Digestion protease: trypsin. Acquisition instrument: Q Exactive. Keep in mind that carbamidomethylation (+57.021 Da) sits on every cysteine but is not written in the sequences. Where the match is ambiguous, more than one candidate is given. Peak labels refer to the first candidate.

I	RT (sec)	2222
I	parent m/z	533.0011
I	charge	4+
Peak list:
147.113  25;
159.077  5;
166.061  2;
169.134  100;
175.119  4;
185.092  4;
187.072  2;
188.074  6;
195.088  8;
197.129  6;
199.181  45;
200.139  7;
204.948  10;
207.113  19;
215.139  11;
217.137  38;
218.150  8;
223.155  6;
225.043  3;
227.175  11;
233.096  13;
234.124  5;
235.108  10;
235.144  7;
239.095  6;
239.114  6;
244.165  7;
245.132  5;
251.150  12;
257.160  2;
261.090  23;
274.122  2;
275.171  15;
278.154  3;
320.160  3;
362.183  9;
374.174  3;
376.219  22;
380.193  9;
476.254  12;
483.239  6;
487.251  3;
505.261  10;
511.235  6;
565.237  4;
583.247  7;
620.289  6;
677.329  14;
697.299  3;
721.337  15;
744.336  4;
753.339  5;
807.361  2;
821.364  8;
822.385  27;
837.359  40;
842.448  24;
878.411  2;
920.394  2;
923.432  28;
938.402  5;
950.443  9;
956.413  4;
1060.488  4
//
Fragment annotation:
ion	m/z
y1	147.11
y2	218.15
y3	275.17
y4	376.22
y5	505.26
y6	620.29
y7	721.34
y8	822.39
y9	923.43
y10	1060.49
y15^2	753.34
y17^2	878.41
b2	245.13
b3	374.17
y2-H2O	200.14
y3-H2O	257.16
y15-H2O^2	744.34
b9-H2O	950.44
a2	217.14
int. ELH-H2O	362.18
int. ELH	380.19
int. MELH	511.24
ID: LMELHGEGTTHTTTDETGAK
P(correct): 98%
Other candidates: none
Mods: none
Theoretical neutral mass: 2127.9743 Da
Share of listed intensity explained: 35%
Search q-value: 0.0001
Order not shown by the fragments: L1-M2, L4-H5, G6-T10